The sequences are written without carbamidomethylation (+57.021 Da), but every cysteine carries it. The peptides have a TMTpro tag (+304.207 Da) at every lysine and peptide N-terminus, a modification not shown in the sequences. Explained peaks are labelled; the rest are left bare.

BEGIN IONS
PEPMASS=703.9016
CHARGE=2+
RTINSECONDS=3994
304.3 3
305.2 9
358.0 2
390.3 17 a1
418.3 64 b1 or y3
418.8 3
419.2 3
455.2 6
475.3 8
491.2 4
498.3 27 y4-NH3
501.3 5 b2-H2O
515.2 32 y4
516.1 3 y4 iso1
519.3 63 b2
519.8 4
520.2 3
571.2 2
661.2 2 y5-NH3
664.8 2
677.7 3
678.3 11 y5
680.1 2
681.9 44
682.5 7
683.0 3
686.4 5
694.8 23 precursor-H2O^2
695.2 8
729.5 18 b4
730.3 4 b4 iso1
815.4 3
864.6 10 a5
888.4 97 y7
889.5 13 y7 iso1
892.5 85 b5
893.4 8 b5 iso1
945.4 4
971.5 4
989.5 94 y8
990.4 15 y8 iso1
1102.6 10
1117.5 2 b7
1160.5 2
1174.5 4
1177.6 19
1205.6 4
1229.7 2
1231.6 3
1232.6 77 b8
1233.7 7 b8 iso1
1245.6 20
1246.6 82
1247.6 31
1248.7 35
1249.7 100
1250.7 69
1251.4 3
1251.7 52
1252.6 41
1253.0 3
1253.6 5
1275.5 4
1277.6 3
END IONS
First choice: LTPLYPQDR 99%
PTMs: only the fixed ones
Error: -0.3 ppm
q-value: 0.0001
Protein match: Transcription termination factor Rho (rho, A0A291QGB5)
Location: 389-397
Organism: Streptomyces formicae
Precursor neutral mass: 1405.789 Da

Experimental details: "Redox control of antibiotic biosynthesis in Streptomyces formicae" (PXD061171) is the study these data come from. Sample organism: Streptomyces formicae. Digestion enzyme: trypsin. Instrument: Orbitrap Eclipse, CID. Low-resolution MS/MS; allow 0.5 m/z on fragment masses.